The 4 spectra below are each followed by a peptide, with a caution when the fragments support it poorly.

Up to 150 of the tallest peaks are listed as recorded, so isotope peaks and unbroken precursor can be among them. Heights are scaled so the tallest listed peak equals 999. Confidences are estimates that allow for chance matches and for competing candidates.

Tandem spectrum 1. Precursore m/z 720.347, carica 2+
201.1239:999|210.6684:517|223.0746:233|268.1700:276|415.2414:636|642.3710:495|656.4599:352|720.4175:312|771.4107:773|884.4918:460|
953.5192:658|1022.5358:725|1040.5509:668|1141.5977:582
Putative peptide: SLTSS(ph)LENIFSR(+6)
Confidence: 95%
Peak assignments: y2 268.1700, y3 415.2414, y5 642.3710, y6 771.4107, y7 884.4918, b2 201.1239, y8-H3PO4 953.5192, y9-H3PO4 1040.5509, y10-H3PO4 1141.5977

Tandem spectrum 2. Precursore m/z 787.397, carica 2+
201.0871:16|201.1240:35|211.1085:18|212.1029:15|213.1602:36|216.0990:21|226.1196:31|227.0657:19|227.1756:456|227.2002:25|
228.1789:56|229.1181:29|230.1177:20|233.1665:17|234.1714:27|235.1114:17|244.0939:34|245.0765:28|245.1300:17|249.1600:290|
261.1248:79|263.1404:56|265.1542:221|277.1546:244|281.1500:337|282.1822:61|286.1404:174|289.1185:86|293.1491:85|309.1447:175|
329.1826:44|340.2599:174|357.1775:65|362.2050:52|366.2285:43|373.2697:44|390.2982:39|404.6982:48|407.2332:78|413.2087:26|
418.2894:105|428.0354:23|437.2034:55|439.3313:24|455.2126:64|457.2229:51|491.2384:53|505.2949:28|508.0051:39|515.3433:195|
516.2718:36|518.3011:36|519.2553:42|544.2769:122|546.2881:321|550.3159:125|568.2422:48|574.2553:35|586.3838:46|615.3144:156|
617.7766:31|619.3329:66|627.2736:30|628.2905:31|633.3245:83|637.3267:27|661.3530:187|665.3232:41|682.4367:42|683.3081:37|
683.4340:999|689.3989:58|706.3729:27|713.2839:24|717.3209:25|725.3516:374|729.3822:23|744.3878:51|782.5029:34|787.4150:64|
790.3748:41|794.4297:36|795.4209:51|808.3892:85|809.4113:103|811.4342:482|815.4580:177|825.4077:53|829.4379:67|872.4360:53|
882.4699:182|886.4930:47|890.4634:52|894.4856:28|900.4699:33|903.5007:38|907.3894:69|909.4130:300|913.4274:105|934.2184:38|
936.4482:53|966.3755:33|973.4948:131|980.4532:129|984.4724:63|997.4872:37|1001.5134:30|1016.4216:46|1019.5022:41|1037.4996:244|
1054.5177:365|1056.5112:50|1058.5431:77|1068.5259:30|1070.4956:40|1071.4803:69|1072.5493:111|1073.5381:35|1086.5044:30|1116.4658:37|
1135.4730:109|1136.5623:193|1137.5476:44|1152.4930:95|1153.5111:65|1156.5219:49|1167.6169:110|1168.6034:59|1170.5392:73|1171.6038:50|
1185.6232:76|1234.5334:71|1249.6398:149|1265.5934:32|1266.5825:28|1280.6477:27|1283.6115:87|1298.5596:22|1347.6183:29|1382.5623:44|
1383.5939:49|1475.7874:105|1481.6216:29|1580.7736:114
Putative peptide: ILIVTQT(ph)PHYM(ox)R(+6)
Confidence: 60%
Peak assignments: y3 491.2384, y4 628.2905, y5 725.3516, y8 1135.4730, y8 2+ 568.2422, y9 1234.5334, y9 2+ 617.7766, y10 1347.6183, b2 227.1756, b3 340.2599, b4 439.3313, y5-CH4SO 661.3530, y6-H3PO4 808.3892, y6-H3PO4 2+ 404.6982, y7-H3PO4 936.4482, y7-H2O 1016.4216, y8-H3PO4 1037.4996, y8-H3PO4 2+ 519.2553, y9-H3PO4 1136.5623, y9-CH4SO 1170.5392, y10-H3PO4 1249.6398, b2 isotope 228.1789

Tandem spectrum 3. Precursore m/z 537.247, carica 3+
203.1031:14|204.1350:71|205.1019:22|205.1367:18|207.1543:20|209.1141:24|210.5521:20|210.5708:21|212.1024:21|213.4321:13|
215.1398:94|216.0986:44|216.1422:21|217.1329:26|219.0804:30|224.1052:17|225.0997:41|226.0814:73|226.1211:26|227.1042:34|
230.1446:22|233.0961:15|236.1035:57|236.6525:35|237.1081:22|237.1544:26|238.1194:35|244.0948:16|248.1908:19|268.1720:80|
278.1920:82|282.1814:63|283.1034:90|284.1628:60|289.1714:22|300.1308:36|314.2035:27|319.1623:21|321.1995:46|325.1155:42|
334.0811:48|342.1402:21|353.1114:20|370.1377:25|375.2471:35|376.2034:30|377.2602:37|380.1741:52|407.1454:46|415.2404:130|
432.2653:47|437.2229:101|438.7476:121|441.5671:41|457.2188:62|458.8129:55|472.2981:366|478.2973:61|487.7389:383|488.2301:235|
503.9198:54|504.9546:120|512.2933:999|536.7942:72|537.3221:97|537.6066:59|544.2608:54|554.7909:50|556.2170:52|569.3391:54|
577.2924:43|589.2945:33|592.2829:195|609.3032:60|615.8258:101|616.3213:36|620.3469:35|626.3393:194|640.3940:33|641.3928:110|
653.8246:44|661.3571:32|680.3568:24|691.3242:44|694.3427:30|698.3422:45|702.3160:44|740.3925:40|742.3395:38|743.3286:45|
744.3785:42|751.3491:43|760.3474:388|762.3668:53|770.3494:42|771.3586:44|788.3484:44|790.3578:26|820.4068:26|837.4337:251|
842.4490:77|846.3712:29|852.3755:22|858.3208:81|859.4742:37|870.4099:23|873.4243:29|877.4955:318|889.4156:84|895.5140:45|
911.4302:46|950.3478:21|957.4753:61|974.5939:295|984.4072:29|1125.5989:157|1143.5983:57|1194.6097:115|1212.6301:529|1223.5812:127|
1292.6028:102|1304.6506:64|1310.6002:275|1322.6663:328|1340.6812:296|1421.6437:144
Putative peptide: GNQSGR(+6)S(ph)PNNPFSR(+6)
Confidence: 95%
Peak assignments: y2 268.1720, y3 415.2404, y4 512.2933, y5 626.3393, y7 837.4337, y10 1223.5812, y11 1310.6002, b3 300.1308, b9 984.4072, y5-NH3 609.3032, y7-NH3 820.4068, y10-H3PO4 1125.5989, y11-H3PO4 1212.6301, y11-H2O 1292.6028, y12-H3PO4 1340.6812, y12-NH3 1421.6437, b3-NH3 283.1034, b4-NH3 370.1377

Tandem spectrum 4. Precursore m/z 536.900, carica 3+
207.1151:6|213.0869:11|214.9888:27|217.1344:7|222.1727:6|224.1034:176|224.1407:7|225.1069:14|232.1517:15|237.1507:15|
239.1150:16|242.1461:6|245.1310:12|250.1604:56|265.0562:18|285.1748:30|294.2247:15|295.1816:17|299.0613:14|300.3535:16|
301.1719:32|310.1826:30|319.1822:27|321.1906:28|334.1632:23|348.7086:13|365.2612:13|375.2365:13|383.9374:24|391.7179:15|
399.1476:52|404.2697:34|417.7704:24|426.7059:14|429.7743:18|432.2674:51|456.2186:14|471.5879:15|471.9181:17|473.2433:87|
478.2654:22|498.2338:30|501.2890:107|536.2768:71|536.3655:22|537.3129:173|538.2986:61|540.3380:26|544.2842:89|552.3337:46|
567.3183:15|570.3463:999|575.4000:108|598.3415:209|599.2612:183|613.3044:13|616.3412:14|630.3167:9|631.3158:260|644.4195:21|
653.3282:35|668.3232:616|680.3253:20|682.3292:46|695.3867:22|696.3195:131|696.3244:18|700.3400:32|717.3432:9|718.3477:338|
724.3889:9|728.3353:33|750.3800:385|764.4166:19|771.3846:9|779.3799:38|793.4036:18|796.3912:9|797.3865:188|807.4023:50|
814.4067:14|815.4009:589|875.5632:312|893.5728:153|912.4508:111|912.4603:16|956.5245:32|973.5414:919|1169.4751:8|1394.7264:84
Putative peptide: R(+6)SS(ph)LS(ph)PPSSAYER(+6)
Confidence: 85%
Other candidates: R(+6)S(ph)SLS(ph)PPSSAYER(+6) [10%]
The fragments leave the site open.
Peak assignments for the first candidate: y2 310.1826, y3 473.2433, y4 544.2842, y5 631.3158, y6 718.3477, y7 815.4009, y8 912.4508, b2 250.1604, y3-NH3 456.2186, y5-H2O 613.3044, y6-H2O 700.3400, y7-H2O 797.3865, b2-H2O 232.1517, b3-H3PO4 319.1822, b3-H2O 399.1476, b4-H3PO4 432.2674, b5-H3PO4 599.2612, b6-H3PO4 696.3195

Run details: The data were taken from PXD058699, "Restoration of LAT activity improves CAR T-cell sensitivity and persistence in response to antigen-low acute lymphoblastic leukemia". Taxon: Homo sapiens. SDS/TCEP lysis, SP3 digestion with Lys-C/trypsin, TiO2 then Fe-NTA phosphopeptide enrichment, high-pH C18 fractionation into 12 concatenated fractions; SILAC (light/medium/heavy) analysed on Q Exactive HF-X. Protease used: trypsin. The peptides were measured on Q Exactive HF-X. Charge deconvolution was applied to those fragments whose charge was readable.